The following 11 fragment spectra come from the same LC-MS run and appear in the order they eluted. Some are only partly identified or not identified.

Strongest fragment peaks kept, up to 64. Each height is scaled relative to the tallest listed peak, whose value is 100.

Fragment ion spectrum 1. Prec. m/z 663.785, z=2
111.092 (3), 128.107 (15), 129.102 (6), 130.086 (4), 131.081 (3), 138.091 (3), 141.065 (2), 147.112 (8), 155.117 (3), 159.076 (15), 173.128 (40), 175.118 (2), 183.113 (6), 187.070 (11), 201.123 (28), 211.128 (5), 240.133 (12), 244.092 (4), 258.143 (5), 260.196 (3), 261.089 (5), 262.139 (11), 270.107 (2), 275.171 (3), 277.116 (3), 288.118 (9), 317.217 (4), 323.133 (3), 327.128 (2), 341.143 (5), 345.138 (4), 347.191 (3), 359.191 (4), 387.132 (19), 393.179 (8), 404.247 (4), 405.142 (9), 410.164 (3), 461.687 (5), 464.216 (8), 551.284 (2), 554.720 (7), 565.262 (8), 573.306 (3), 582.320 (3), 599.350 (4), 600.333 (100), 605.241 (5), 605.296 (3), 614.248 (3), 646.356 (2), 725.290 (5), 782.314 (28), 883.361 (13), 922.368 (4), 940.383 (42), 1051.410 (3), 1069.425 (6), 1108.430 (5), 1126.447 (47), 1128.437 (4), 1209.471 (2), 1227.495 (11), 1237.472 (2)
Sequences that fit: no confident match
Observed mass: 1325.555 Da

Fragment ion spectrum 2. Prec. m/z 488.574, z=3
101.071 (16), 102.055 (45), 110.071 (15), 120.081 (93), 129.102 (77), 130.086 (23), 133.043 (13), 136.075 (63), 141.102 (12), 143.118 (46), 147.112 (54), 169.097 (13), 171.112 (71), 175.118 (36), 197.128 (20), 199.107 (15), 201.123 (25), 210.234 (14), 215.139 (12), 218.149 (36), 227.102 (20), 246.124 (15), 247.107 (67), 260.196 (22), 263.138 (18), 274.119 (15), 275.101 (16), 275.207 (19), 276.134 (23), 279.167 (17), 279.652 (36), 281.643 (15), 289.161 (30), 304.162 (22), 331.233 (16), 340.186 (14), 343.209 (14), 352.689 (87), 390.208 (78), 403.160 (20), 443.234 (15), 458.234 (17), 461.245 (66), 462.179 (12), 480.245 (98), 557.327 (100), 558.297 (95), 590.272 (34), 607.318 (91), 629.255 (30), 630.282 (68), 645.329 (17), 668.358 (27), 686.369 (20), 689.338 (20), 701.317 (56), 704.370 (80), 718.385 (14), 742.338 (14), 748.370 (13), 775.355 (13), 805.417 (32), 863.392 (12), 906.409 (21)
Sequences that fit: not identified
Observed mass: 1462.700 Da

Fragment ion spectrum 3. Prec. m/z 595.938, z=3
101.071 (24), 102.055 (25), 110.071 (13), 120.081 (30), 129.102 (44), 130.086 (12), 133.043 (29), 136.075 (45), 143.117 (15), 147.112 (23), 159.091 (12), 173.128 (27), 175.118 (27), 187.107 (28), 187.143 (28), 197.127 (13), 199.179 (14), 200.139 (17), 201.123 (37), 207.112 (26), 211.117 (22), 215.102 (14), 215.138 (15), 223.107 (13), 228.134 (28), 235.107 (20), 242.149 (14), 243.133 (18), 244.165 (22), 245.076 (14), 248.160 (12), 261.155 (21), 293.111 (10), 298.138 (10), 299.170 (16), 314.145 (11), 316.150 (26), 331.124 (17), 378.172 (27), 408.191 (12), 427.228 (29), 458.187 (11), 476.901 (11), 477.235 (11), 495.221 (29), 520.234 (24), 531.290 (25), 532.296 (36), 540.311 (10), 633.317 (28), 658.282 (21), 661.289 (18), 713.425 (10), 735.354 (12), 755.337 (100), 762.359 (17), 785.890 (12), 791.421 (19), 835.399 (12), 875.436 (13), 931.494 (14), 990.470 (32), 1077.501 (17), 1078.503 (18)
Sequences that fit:
#1 INAQISNEC(cam)PYSC(cam)TK selected as M+1 98%
Backbone bonds with an ion: 11 of 14 | Observed mass: 1784.792 Da (M+1 peak) | Stretches of unproven order: I1-N2, S6-E8
Peak labels:
101.071,Q immonium
102.055,E immonium
129.102,y1-H2O
130.086,y1-NH3
133.043,C(cam) immonium
136.075,Y immonium
147.112,y1
200.139,a2
228.134,b2
248.160,y2
299.170,b3
314.145,NAQ internal
331.124,SNE internal
378.172,y6++
408.191,y3
427.228,b4
458.187,y7++
495.221,y4
540.311,b5
658.282,y5
755.337,y6

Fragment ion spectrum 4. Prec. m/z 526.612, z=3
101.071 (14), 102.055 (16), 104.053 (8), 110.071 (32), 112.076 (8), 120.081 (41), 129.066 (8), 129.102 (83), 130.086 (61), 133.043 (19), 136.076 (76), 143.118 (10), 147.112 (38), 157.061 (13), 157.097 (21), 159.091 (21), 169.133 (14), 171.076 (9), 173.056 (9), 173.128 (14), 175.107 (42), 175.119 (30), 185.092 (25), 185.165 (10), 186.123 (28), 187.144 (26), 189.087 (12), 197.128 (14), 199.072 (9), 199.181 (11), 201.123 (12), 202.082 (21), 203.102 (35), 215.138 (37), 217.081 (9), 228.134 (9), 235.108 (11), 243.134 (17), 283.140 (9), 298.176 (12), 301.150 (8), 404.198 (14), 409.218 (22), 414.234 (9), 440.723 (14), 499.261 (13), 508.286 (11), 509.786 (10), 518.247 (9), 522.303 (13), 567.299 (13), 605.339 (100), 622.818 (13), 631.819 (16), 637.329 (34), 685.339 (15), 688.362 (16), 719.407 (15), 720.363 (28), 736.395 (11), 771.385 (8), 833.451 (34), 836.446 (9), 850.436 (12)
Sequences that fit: unassigned
Observed mass: 1576.814 Da

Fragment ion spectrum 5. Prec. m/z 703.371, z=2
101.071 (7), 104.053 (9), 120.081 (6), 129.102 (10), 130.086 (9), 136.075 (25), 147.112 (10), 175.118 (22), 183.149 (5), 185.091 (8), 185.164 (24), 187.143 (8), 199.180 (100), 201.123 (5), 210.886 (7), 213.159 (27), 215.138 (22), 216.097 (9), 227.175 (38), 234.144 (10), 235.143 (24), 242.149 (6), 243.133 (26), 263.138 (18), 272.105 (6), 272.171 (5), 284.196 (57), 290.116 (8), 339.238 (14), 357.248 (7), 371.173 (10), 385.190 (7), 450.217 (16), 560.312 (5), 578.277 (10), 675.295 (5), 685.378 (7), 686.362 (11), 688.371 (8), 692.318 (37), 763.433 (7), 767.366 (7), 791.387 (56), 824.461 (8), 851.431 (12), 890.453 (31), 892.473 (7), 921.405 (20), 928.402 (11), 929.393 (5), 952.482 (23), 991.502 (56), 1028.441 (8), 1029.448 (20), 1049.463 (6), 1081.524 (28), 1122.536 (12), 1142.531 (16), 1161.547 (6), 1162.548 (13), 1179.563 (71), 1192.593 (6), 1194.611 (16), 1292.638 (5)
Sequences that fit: unassigned
Observed mass: 1404.727 Da

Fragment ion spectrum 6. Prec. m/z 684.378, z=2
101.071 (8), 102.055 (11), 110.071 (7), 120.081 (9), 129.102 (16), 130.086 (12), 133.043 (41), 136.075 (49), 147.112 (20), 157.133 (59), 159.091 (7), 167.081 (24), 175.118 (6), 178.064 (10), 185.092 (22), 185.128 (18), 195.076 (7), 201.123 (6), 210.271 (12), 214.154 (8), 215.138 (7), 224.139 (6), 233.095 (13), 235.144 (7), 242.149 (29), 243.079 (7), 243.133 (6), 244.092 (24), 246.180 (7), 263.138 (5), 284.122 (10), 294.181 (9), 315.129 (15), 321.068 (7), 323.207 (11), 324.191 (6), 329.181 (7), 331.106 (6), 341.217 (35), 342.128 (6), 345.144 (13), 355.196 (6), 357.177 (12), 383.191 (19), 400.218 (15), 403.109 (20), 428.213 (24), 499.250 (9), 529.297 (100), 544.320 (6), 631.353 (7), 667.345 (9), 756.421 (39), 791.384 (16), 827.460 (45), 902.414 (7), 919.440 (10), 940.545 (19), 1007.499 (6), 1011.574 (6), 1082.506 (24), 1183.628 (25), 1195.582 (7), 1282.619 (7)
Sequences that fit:
#1 AIN(deam)GALAAGVPGEVK 98%
Backbone bonds with an ion: 8 of 14 | Observed mass: 1366.741 Da | Stretches of unproven order: A1-I2, N3-G4, A8-V10, P11-E13
Peak labels:
102.055,E immonium
129.102,y1-H2O
130.086,y1-NH3
147.112,y1
157.133,a2
185.128,b2
242.149,GAL internal
244.092,N(deam)GA internal
246.180,y2
284.122,PGE internal
329.181,a4
357.177,b4
383.191,VPGE internal
400.218,a5
428.213,b5
529.297,y5
756.421,y8
827.460,y9
940.545,y10
1011.574,y11
1183.628,y13

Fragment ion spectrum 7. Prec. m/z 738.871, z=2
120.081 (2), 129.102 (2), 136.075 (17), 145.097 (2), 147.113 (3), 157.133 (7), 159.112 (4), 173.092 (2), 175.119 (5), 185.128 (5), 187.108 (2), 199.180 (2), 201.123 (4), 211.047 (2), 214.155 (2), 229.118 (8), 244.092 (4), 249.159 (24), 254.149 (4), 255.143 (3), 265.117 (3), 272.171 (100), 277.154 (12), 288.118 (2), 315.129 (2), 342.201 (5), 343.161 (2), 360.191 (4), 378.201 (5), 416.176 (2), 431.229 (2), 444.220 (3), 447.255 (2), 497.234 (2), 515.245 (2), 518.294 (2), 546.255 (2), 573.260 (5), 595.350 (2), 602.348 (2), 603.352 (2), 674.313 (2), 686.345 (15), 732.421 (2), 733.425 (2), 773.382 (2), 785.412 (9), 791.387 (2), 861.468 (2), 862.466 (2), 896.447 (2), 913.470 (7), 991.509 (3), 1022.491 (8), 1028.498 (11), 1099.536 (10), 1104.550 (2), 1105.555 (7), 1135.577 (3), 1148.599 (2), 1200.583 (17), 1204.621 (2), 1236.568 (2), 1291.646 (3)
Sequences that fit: no reliable match
Observed mass: 1475.727 Da

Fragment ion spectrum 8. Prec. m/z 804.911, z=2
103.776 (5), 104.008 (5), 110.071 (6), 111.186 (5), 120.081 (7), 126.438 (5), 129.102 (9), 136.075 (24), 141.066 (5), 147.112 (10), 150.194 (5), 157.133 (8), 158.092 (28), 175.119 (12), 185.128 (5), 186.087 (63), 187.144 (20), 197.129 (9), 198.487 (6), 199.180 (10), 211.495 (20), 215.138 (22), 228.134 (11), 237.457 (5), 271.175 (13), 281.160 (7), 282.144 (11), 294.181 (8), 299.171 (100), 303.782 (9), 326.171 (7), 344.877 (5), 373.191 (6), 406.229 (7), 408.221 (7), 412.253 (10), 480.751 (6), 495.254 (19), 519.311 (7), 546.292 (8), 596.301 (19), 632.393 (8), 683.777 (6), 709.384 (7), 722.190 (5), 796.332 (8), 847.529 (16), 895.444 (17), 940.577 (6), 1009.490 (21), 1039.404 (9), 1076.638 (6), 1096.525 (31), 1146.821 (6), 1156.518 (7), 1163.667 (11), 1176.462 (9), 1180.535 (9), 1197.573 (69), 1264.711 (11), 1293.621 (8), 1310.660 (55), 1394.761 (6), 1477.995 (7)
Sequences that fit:
#1 NAIITSNGELTSNFK 75%
Observed mass: 1607.807 Da
Peak labels:
120.081,F immonium
129.102,y1-H2O
147.112,y1
157.133,AI-CO internal
158.092,a2
185.128,AI internal
186.087,b2
187.144,IT-CO internal
197.129,IT-H2O internal
215.138,IT internal
271.175,a3
281.160,b3-H2O
282.144,b3-NH3
294.181,y2
299.171,b3
408.221,y3
412.253,b4
495.254,y4
596.301,y5
709.384,y6
895.444,y8
1009.490,y9
1096.525,y10
1180.535,y11-NH3
1197.573,y11
1293.621,y12-NH3
1310.660,y12

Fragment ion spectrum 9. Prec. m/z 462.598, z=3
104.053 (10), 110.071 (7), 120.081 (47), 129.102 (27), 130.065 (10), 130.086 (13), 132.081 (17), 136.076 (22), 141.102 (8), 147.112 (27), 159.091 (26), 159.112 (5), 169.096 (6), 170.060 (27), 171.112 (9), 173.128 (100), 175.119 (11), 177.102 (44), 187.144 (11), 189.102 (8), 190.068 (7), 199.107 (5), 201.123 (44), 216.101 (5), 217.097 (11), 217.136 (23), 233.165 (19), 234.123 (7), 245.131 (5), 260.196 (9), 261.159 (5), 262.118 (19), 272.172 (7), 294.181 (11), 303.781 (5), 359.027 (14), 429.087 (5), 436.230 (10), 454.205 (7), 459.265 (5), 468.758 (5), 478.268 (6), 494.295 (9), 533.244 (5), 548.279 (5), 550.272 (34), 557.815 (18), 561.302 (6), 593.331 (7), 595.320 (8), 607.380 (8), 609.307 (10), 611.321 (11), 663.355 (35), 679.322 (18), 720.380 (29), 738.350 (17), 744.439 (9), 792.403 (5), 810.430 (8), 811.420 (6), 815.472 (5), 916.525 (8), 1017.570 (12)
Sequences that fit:
#1 SLAPTTAHISLFK 99%
Backbone bonds with an ion: 10 of 12 | Observed mass: 1384.772 Da | Stretches of unproven order: S1-L2, S10-L11
Peak labels:
110.071,H immonium
120.081,F immonium
129.102,y1-H2O
130.086,y1-NH3
147.112,y1
173.128,a2
201.123,b2
294.181,y2
494.295,y4
557.815,y10++
593.331,y11++
607.380,y5
744.439,y6
815.472,y7
916.525,y8
1017.570,y9

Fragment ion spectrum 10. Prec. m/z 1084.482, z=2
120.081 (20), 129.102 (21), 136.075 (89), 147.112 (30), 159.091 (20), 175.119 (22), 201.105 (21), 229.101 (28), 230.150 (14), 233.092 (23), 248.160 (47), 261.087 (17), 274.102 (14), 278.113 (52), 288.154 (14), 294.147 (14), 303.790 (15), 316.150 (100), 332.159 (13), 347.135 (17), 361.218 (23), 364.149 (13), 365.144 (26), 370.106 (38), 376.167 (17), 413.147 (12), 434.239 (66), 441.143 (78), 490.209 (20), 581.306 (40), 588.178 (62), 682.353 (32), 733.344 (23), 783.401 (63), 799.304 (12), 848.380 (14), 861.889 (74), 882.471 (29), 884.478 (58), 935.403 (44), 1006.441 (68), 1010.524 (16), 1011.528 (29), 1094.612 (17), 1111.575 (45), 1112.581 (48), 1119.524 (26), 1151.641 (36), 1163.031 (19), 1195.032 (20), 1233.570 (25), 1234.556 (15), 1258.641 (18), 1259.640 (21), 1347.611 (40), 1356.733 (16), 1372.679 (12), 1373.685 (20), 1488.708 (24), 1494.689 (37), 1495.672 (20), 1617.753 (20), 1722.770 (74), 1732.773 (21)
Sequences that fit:
#1 YNSADEDN(deam)FTQVTTFWTK 90%
#2 YNSADEDNFTQVTTFWTK selected as M+1 5%
Backbone bonds with an ion: 14 of 17 | Observed mass: 2166.949 Da | Stretches of unproven order: Y1-N2, D5-E6, D7-N8
Peak labels under the best match:
120.081,F immonium
129.102,y1-H2O
136.075,Y immonium
147.112,y1
159.091,W immonium
230.150,y2-H2O
248.160,y2
261.087,b2-NH3
274.102,SAD internal
278.113,b2
347.135,b3-H2O
364.149,N(deam)FT internal
365.144,b3
434.239,y3
581.306,y4
682.353,y5
783.401,y6
882.471,y7
1010.524,y8
1111.575,y9
1112.581,y9 iso1
1258.641,y10
1259.640,y10 iso1
1488.708,y12
1732.773,y14

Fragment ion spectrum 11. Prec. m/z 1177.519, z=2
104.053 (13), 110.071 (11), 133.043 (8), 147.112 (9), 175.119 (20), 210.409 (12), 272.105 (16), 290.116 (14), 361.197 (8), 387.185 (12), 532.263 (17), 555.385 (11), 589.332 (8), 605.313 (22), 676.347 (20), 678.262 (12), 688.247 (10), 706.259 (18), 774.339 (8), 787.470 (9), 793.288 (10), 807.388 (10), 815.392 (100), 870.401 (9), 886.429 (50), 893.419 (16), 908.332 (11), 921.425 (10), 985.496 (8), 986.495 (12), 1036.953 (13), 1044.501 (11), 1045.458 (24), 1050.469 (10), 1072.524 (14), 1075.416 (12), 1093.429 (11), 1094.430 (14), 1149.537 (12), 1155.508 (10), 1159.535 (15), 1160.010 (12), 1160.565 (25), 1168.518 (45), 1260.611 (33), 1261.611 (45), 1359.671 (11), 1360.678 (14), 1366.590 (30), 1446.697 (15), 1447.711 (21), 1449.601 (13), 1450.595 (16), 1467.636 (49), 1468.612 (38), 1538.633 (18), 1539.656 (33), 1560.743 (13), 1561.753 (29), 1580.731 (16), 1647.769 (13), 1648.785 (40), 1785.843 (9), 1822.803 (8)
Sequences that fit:
#1 TYC(cam)GSHSN(deam)SVTSSVAPWGNWR 90%
Backbone bonds with an ion: 14 of 20 | Observed mass: 2353.023 Da | Stretches of unproven order: T1-Y2, C3-S5, T11-S12, P16-W17, G18-N19
Peak labels:
110.071,H immonium
133.043,C(cam) immonium
175.119,y1
361.197,y2
532.263,y4
678.262,a6
688.247,b6-H2O
706.259,b6
793.288,b7
815.392,y6
886.429,y7
893.419,y16++
908.332,b8
985.496,y8
1036.953,y19-NH3++
1045.458,y19++
1072.524,y9
1094.430,b10
1168.518,precursor-H2O++
1260.611,y11
1261.611,y11 iso1
1359.671,y12
1360.678,y12 iso1
1446.697,y13
1447.711,y13 iso1
1450.595,b14-H2O
1468.612,b14
1539.656,b15
1561.753,y14
1648.785,y15
1785.843,y16
1822.803,b17

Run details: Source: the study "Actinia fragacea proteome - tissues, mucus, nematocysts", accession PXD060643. Derived from Actinia fragacea. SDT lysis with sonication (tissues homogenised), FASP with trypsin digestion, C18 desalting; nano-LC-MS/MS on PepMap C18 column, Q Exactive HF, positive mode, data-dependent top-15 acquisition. The sample: material: nematocysts; extract: SDT buffer protein extract, trypsin digest. Proteins were digested with trypsin. MS instrument: Q Exactive HF.